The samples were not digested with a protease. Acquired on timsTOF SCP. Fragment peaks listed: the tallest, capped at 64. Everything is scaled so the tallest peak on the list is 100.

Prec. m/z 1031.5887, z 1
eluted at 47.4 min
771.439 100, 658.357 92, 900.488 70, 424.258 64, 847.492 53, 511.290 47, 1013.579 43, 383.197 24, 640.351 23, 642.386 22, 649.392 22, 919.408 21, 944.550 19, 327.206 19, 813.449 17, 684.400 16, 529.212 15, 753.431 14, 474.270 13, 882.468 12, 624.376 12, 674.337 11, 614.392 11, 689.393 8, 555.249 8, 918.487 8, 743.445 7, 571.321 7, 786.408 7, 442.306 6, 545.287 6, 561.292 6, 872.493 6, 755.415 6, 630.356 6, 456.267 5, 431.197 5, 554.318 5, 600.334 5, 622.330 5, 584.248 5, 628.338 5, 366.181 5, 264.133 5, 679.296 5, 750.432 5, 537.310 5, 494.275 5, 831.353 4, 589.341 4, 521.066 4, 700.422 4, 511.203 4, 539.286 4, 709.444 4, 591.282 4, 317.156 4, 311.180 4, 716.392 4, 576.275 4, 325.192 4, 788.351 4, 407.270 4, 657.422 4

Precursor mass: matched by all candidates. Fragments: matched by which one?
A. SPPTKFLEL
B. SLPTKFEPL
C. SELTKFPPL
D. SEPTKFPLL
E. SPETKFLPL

Answer: A, SPPTKFLEL.

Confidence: secure
Interpreted peaks:
y5+	649.392
y6+	750.432
y7+	847.492
y8+	944.550
b4+	383.197
b5+	511.290
b6+	658.357
b7+	771.439
b8+	900.488
b6-H2O+	640.351
b7-H2O+	753.431
b8-H2O+	882.468
a6+	630.356
a7+	743.445
a8+	872.493
parent-H2O+	1013.579
int PTK	327.206
int PPTK	424.258
int PTKF	474.270
int PPTKF	571.321
int PPTKFL	684.400
int PTKFLE	716.392